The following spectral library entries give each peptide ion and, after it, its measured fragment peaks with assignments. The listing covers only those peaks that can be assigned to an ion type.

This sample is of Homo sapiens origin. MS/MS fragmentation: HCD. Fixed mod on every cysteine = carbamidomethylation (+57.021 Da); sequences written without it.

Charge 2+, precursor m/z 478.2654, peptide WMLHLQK
• 110.072 28 "immonium H"
• 129.103 58 "y1-H2O"
• 130.087 33 "y1-NH3"
• 147.114 29 "y1"
• 159.093 100 "immonium W"
• 257.161 13 "y2-H2O"
• 258.146 25 "y2-NH3"
• 275.173 9 "y2"
• 290.134 31 "a2"
• 318.129 11 "b2"
• 364.237 37 "internal LHL"
• 379.210 11 "internal HLQ"
• 382.194 29 "internal MLH"
• 388.257 32 "y3"
• 469.752 17 "precursor-NH3²⁺"
• 492.297 9 "internal LHLQ"
• 525.318 27 "y4"
• 638.405 45 "y5"
• 681.360 18 "b5"
• 769.444 27 "y6"
• 792.396 14 "b6-NH3"
Confidence: confident

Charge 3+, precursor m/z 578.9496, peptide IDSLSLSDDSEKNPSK
• 129.102 67 "y1-H2O"
• 130.086 29 "y1-NH3"
• 147.113 45 "y1"
• 201.123 100 "a2"
• 214.118 31 "y4-H2O²⁺"
• 229.118 82 "b2"
• 298.139 38 "b3-H2O"
• 316.150 19 "b3"
• 331.197 49 "y3"
• 445.241 32 "y4"
• 553.751 57 "y10²⁺"
• 573.335 19 "y5"
• 653.808 86 "y12²⁺"
• 710.352 16 "y13²⁺"
• 710.853 22 "y13²⁺ 13C"
• 744.859 18 "y14-H2O²⁺"
• 753.864 52 "y14²⁺"
• 789.407 24 "y7"
• 811.381 21 "y15²⁺"
• 904.440 18 "y8"
• 1019.465 20 "y9"
• 1106.494 70 "y10"
• 1219.578 17 "y11"
• 1306.617 18 "y12"
Confidence: confident